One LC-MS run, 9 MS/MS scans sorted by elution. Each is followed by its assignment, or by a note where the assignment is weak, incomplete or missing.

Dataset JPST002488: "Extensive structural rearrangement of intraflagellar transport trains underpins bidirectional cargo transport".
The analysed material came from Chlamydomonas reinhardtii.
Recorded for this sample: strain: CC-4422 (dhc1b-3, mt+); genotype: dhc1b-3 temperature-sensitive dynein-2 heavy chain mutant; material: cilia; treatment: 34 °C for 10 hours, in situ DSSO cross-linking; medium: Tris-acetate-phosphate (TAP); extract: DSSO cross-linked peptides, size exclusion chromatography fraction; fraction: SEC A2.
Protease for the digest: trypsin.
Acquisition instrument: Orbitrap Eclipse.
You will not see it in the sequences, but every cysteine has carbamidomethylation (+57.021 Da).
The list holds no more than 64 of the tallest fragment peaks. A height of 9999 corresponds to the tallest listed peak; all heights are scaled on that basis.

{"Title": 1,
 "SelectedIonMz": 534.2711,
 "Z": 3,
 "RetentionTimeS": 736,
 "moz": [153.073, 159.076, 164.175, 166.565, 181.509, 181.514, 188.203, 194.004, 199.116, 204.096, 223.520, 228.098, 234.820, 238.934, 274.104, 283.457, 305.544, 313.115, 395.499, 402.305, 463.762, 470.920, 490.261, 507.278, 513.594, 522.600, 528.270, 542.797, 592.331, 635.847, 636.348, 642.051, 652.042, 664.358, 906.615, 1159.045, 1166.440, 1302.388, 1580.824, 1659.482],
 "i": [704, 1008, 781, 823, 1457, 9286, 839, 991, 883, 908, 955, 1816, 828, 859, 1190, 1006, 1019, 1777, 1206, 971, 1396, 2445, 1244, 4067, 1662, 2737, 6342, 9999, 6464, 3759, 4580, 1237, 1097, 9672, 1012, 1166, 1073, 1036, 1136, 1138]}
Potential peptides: {"DGTGSVASPTRPTAAGR": "90%"}
Modified residues: none
Chemical formula: C64H109N23O25
Precursor error: -3.1 ppm
Matched intensity: 54%
Peaks accounted for: int(GT) 159.076, b(3) 274.104, b(4)-H2O 313.115, y(9) 2+ 463.762, y(10) 2+ 507.278, parent-H2O 3+ 528.270, y(11) 2+ 542.797, y(12) 2+ 592.331, y(13) 2+ 635.847, y(13) 2+ isotope 636.348, y(14) 2+ 664.358

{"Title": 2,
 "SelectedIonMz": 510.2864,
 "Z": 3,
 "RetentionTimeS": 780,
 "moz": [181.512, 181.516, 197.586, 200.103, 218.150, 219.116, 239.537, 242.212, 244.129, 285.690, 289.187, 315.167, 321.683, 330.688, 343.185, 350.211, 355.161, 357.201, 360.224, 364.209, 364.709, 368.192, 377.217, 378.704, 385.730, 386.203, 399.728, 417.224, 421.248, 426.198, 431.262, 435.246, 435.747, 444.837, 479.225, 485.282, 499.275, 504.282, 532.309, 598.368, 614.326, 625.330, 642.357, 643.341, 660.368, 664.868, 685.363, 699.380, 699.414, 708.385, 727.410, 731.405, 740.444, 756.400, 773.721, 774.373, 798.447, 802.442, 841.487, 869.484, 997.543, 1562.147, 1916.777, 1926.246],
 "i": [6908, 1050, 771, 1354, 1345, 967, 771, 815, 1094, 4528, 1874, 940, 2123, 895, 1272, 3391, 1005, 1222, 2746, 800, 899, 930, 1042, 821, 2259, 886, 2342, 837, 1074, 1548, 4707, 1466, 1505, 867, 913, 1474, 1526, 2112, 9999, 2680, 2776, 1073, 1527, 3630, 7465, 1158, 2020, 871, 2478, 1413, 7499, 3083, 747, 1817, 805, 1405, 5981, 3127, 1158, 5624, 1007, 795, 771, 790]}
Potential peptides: {"LSRQLEAAQTAAAAK": "99%"}
Modified residues: none
Chemical formula: C64H113N21O22
Precursor error: +0.3 ppm
Matched intensity: 65%
Peaks accounted for: int(AQ) 200.103, y(2) 218.150, int(TAA) 244.129, y(3) 289.187, int(TAAA) 315.167, y(7)-H2O 2+ 321.683, y(7) 2+ 330.688, y(8)-H2O 2+ 357.201, y(4) 360.224, b(6) 2+ 364.209, b(7) 2+ 399.728, y(5) 431.262, b(8) 2+ 435.246, b(8) 2+ isotope 435.747, b(4) 485.282, b(9) 2+ 499.275, parent-H2O 3+ 504.282, y(6) 532.309, b(5) 598.368, y(7)-H2O 642.357, y(7)-NH3 643.341, y(7) 660.368, y(13) 2+ 664.868, y(14)-H2O 2+ 699.380, a(6) 699.414, y(14) 2+ 708.385, b(6) 727.410, y(8) 731.405, b(7) 798.447, y(9) 802.442, a(8) 841.487, b(8) 869.484, b(9) 997.543

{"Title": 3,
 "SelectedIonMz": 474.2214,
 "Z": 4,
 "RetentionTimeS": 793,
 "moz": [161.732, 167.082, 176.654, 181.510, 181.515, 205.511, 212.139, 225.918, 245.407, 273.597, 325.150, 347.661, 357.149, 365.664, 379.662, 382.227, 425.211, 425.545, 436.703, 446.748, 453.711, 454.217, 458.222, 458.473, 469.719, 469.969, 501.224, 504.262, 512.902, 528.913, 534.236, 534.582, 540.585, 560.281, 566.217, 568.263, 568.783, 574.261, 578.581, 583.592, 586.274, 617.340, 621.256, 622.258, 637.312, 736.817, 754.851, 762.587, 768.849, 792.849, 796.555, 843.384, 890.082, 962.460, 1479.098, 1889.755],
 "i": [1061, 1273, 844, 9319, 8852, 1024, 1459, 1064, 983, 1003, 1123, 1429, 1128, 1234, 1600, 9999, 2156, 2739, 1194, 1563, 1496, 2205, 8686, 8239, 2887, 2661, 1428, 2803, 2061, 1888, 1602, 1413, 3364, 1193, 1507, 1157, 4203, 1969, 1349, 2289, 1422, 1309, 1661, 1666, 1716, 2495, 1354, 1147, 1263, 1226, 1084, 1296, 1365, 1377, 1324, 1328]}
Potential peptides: {"M[Oxidation]KETDHEDELREAFK": "90%"}
Modified residues: oxidation on M1
Chemical formula: C79H124N22O30S
Precursor error: -0.5 ppm
Matched intensity: 43%
Peaks accounted for: b(2)-CH4SO 212.139, b(6) 2+ 379.662, y(6) 2+ 382.227, y(10) 3+ 425.211, y(10) 3+ isotope 425.545, y(7) 2+ 446.748, parent-CH4SO 4+ 458.222, parent-CH4SO 4+ isotope 458.473, parent-H2O 4+ 469.719, parent-NH3 4+ 469.969, y(8) 2+ 504.262, b(13) 3+ 534.236, b(9) 2+ 566.217, y(9) 2+ 568.783, b(5) 621.256, y(10) 2+ 637.312

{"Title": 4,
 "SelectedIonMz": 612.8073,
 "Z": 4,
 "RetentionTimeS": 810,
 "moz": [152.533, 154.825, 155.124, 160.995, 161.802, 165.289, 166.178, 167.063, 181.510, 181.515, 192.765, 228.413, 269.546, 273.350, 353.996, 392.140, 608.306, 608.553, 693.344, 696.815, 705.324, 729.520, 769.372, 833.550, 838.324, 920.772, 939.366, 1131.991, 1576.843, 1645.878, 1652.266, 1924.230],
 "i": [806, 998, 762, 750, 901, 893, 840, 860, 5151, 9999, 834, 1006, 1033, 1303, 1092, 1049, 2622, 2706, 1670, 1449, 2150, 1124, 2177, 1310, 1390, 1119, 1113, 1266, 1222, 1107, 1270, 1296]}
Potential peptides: {"NTRPPTMIKEQDKSEFSHFR": "60%"}
Peaks accounted for: parent-H2O 4+ 608.306, parent-NH3 4+ 608.553, y(5) 693.344, y(11)-NH3 2+ 696.815, y(11) 2+ 705.324, y(12) 2+ 769.372

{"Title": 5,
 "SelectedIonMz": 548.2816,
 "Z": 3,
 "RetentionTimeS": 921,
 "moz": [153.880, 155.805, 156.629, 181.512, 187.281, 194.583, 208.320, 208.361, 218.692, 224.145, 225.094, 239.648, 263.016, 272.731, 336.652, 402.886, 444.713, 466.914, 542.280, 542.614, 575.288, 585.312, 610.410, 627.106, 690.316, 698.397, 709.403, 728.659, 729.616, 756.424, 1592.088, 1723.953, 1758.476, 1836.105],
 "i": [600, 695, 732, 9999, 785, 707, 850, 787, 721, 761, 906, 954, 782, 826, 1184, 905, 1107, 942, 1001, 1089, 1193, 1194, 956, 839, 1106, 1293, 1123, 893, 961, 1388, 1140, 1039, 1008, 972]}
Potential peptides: {"WRELIGPTDSNQAR": "90%"}
Modified residues: none
Chemical formula: C70H111N23O23
Precursor error: +0.4 ppm
Matched intensity: 19%
Peaks accounted for: y(8) 2+ 444.713, parent-H2O 3+ 542.280, parent-H2O 3+ isotope 542.614, y(5) 575.288, b(4) 585.312, y(6) 690.316, b(5) 698.397

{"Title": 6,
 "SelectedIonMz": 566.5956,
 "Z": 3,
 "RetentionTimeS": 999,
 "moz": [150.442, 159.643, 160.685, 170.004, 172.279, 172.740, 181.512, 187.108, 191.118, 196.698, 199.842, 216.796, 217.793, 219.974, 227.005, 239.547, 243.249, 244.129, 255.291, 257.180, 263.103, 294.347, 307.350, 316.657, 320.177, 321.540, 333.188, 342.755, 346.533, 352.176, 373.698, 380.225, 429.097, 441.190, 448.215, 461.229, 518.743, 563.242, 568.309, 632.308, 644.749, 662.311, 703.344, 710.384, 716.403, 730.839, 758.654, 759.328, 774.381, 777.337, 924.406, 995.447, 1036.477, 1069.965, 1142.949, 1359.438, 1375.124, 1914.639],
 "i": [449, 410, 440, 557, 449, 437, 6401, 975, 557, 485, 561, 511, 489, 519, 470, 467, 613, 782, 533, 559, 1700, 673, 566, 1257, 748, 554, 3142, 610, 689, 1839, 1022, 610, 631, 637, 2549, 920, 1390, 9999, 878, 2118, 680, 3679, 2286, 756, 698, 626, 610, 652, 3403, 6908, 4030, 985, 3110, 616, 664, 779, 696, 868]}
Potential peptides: {"DKQLM[Oxidation]AAFDVDDTGR": "99%"}
Modified residues: oxidation on M5
Chemical formula: C70H112N20O27S
Precursor error: -4.5 ppm
Matched intensity: 64%
Peaks accounted for: b(2) 244.129, int(FD) 263.103, b(5) 2+ 316.657, y(3) 333.188, b(6) 2+ 352.176, y(4) 448.215, b(8) 2+ 461.229, b(9) 2+ 518.743, y(5) 563.242, b(5)-CH4SO 568.309, b(5) 632.308, y(6) 662.311, b(6) 703.344, b(7)-CH4SO 710.384, y(7)-H2O 759.328, b(7) 774.381, y(7) 777.337, y(8) 924.406, y(9) 995.447, b(9) 1036.477

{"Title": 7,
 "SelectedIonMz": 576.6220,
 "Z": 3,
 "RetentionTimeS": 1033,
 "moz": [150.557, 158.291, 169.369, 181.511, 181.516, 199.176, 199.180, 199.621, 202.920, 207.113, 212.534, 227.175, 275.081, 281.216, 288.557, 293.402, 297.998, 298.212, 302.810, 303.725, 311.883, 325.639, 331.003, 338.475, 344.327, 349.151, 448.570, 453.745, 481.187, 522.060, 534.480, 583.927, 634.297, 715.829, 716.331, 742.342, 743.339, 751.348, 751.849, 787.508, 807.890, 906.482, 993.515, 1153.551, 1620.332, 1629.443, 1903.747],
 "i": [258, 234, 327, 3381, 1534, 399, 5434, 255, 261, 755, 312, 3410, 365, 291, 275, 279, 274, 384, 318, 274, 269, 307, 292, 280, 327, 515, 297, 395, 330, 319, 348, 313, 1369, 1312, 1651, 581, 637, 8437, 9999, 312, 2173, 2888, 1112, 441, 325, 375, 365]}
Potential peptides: {"LLAYNCSPSFNWKK": "99%"}
Modified residues: only the fixed ones
Chemical formula: C80H118N20O21S
Precursor error: -3.4 ppm
Matched intensity: 73%
Peaks accounted for: a(2) 199.180, b(2) 227.175, int(NC) 275.081, b(3) 298.212, int(AYN) 349.151, y(7) 2+ 453.745, y(10) 2+ 634.297, y(11) 2+ 715.829, y(11) 2+ isotope 716.331, y(12)-H2O 2+ 742.342, y(12) 2+ 751.348, y(12) 2+ isotope 751.849, y(13) 2+ 807.890, y(7) 906.482, y(8) 993.515

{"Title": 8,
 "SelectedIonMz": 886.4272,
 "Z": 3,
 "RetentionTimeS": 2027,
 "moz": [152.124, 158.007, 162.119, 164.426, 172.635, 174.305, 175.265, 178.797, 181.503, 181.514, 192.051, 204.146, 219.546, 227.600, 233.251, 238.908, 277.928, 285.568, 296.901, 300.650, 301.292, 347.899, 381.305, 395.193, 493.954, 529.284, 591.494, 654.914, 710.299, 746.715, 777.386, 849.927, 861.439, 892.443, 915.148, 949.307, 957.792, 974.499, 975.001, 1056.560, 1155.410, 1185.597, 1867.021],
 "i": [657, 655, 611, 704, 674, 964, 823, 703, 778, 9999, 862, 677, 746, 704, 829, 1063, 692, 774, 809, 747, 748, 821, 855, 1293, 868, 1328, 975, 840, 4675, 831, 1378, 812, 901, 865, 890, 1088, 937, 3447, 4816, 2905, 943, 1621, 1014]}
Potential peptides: {"GEEPPAEPPSLPDGVEPVDVEAEVAK": "60%"}
Peaks accounted for: int(EPPA) 395.193, b(7) 710.299, y(15) 2+ 777.386, y(19) 2+ 974.499, y(19) 2+ isotope 975.001, y(10) 1056.560, y(11) 1185.597

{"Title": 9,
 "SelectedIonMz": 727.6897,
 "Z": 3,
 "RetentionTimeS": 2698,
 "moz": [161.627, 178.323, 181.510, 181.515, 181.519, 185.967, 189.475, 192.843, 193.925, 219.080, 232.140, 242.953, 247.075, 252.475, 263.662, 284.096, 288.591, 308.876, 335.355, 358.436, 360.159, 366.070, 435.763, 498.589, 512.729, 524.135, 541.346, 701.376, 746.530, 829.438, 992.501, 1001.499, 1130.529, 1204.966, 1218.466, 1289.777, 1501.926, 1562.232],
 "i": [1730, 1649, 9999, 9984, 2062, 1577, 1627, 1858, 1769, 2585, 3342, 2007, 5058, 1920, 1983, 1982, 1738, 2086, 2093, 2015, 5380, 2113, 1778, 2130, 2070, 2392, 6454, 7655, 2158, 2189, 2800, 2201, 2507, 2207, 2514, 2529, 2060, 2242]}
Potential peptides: {"DMLILTSATGGEYQCPLVGR": "90%"}
Modified residues: only the fixed ones
Chemical formula: C93H153N25O31S2
Precursor error: -6.1 ppm
Matched intensity: 32%
Peaks accounted for: a(2) 219.080, y(2) 232.140, b(2) 247.075, b(3) 360.159, y(5) 541.346, y(6) 701.376, y(7) 829.438, y(8) 992.501